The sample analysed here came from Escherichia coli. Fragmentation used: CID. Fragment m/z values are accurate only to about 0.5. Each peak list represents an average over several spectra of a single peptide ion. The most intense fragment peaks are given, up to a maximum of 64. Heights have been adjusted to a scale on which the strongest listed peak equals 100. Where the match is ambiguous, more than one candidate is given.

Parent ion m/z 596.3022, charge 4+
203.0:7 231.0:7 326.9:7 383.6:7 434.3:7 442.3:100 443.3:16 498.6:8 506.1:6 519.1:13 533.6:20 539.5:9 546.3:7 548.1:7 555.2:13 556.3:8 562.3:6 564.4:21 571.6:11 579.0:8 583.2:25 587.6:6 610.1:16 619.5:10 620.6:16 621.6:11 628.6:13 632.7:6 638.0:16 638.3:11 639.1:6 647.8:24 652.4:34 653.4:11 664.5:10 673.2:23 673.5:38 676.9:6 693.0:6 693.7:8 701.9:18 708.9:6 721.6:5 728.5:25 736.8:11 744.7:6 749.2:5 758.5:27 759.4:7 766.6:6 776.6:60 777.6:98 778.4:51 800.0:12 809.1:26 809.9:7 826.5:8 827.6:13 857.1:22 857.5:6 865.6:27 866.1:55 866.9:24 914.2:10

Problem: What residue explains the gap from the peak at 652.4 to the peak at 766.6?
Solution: The spacing comes out at 114.2. That corresponds to asparagine (N), residue mass 114.0.

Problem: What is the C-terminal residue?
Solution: Residue: arginine (R).

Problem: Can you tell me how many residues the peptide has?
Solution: Residue count: 23.

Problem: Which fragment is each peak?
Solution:
326.9,y6++
434.3,y8++
442.3,y4
443.3,y4 13C
564.4,b11++
619.5,y12-H2O++
628.6,y12++
638.0,b12++
652.4,y6
653.4,y6 13C
664.5,b13-H2O++
673.5,b13++
701.9,b14++
758.5,b15++
766.6,y7
800.0,b16-H2O++
809.1,b16++
857.1,b17-H2O++
866.1,b17++

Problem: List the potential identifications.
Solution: ASSIEHDGQAMFAGLTNPLPVAR
Reliability: very strong, 99%

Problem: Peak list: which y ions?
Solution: y4, y6, y7, y8 and y12.

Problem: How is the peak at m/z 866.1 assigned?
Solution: m/z 866.1 corresponds to b17++, i.e. the first 17 residues (ASSIEHDGQAMFAGLTN), charge 2+.